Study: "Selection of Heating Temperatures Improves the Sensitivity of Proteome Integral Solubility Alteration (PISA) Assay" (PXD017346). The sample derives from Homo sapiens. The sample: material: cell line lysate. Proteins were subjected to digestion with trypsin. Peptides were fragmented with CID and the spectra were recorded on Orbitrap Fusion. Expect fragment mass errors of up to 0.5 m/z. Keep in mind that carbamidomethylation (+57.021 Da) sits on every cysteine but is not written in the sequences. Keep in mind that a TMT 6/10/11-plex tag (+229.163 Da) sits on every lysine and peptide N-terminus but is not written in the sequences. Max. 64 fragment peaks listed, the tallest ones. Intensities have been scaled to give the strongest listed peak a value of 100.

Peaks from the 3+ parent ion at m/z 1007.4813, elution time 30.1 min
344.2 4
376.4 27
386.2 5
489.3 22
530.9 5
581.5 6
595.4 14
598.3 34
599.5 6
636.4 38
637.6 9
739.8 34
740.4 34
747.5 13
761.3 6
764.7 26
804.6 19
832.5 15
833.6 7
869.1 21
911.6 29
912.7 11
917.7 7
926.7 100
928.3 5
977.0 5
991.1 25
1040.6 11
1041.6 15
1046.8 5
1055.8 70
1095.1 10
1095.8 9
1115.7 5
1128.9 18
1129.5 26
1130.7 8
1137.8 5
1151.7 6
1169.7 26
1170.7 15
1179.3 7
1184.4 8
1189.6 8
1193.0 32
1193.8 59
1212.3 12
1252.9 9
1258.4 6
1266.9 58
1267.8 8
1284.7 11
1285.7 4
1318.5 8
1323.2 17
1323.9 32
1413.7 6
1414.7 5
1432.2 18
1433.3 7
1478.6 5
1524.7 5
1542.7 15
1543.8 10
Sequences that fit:
  RPDYAPMESSDEEDEEFQFIK: very strong
Precursor mass error: +1.9 ppm | Matched intensity: 75% | Bond coverage: 16 of 20 | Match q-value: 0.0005 | Protein match: Microfibrillar-associated protein 1 (MFAP1, P55081) | Position in protein: 44-64 | Order not shown by the fragments: P2-D3, P6-M7, S9-D11
Assignments: y1+ +K at 376.4, y2+ +I at 489.3, y3+ +F at 636.4, y4+ +Q at 764.7, y5+ +F at 911.6, y6+ +E at 1040.6, y7+ +E at 1169.7, y8+ +D at 1284.7, y9+ +E at 1413.7, y10+ +E at 1542.7, y16++ at 1095.1, y18++ +YA at 1212.3, y20++ +PD at 1318.5, b1+ +R at 386.2, b3+ +PD at 598.3, b4+ +Y at 761.3, b5+ +A at 832.5, b7++ +PM at 530.9, b8+ +E at 1189.6, b8++ at 595.4, b11+ +SSD at 1478.6, b11++ at 739.8, b12++ +E at 804.6, b13++ +E at 869.1, b14++ +D at 926.7, b15++ +E at 991.1, b16++ +E at 1055.8, b17++ +F at 1128.9, b18++ +Q at 1193.0, b19++ +F at 1266.9, b20++ +I at 1323.2, y4-NH3+ at 747.5, y7-H2O+ at 1151.7, y10-H2O+ at 1524.7, b18-H2O++ or b18-NH3++ at 1184.4, b3+ M+1 at 599.5, y3+ M+1 at 637.6, b5+ M+1 at 833.6, y5+ M+1 at 912.7, y7+ M+1 at 1170.7, y8+ M+1 at 1285.7, y9+ M+1 at 1414.7, y10+ M+1 at 1543.8